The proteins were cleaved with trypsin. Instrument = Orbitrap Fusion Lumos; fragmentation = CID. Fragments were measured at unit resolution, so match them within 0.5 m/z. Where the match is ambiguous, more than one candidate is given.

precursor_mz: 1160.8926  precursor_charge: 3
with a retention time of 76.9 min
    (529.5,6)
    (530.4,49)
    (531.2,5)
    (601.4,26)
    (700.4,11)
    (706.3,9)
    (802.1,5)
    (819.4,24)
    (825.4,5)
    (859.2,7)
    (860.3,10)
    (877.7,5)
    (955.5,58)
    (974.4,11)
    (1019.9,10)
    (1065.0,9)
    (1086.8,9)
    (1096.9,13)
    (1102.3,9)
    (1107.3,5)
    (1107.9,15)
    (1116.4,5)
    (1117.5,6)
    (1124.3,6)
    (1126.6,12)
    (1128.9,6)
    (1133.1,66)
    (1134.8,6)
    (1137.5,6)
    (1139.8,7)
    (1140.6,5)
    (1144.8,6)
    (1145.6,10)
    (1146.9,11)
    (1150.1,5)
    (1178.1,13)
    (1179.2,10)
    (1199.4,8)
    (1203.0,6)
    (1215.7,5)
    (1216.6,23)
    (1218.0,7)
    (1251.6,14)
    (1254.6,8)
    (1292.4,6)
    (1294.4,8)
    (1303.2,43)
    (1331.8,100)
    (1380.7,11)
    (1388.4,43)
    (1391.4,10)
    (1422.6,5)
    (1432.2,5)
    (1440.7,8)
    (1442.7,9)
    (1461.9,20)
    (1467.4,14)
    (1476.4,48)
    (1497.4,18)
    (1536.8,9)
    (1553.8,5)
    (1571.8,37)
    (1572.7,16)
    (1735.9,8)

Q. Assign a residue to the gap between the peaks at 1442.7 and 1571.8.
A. They sit 129.1 apart, and that matches glutamate (E) (residue mass 129.0).

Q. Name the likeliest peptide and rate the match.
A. NSSAQAFLGPENPEEPYLDGINYNC(+57.02)VAPGK(+229.16)
Estimated confidence: 99%
Alternative assignments: none found

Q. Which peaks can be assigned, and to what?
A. 1331.8 = y22²⁺, 1133.1 = y18²⁺, 955.5 = y15²⁺, 530.4 = y3, 1476.4 = b27²⁺, 1303.2 = y21²⁺, 1388.4 = y23²⁺, 1571.8 = b15, 601.4 = y4, 819.4 = b8, 1216.6 = b12, 1461.9 = y24²⁺, 1497.4 = y25²⁺, 1572.7 = b15 isotope, 1467.4 = b27-H2O²⁺, 1251.6 = y9, 974.4 = y7, 700.4 = y5, 1019.9 = y16²⁺, 1391.4 = b25²⁺, 1442.7 = b14, 706.3 = b7, 1536.8 = y12, 1440.7 = b26²⁺, 1137.5 = y8, 825.4 = y13²⁺